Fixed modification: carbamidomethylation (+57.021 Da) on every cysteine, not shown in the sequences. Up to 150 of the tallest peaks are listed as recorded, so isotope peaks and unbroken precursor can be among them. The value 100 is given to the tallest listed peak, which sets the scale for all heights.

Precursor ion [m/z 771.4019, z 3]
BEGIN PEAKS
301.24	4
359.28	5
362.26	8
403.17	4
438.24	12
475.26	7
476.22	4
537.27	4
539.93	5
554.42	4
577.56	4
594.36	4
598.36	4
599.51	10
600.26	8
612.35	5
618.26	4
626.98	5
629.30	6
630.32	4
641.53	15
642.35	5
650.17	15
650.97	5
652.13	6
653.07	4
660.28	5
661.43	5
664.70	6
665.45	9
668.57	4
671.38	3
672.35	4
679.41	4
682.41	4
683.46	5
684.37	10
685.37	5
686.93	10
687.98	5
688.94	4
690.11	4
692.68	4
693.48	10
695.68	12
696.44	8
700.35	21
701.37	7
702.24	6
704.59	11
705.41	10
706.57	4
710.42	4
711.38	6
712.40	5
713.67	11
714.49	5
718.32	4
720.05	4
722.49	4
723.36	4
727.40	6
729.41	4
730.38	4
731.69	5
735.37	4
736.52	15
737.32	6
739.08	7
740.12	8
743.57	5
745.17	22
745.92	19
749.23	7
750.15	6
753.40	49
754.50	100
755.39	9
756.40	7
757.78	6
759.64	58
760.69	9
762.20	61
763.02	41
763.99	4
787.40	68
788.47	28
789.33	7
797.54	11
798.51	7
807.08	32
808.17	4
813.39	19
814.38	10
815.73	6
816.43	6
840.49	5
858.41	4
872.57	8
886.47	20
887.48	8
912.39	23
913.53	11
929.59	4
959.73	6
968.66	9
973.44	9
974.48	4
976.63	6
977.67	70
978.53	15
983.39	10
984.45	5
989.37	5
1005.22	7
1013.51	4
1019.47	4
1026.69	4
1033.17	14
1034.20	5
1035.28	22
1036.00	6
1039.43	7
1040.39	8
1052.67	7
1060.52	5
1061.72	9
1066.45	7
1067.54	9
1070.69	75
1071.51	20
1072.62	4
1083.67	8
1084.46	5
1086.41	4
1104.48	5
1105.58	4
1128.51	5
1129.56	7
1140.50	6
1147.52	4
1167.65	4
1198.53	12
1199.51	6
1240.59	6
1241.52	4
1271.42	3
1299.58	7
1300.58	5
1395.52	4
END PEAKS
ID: TAADPLLASHTSSSSVSPLEITK [99%]
Elemental formula: C99H166N26O37
Explained intensity: 38%
Backbone bonds with an ion: 13 of 22
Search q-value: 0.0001
Source protein: Uncharacterized protein (CGI_10026212, K1RDP7)
Organism: Magallana gigas
Observed mass: 2311.184 Da
Residues the ladder does not order: T1-A2, P5-L6, L7-A8, H10-S14, P18-L19, E20-I21
Fragment assignments: b5-H2O 438.24, y6 700.35, y6 13C 701.37, b8-H2O 735.37, b8 753.40, b16-H2O++ 754.50, y7 787.40, y7 13C 788.47, b17++ 807.08, b9 840.49, y17++ 872.57, y8 886.47, y8 13C 887.48, b19++ 912.39, y19-H2O++ 968.66, y9 973.44, y9 13C 974.48, y19++ 977.67, b21++ 1033.17, y20++ 1035.28, y21-H2O++ 1061.72, y21++ 1070.69, b22++ 1083.67

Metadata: The biological material was derived from Magallana gigas. Sample conditions: material: gill mitochondria; extract: phosphoprotein-enriched mitochondrial proteins. The protease used was trypsin. Low-resolution MS/MS; allow 0.5 m/z on fragment masses.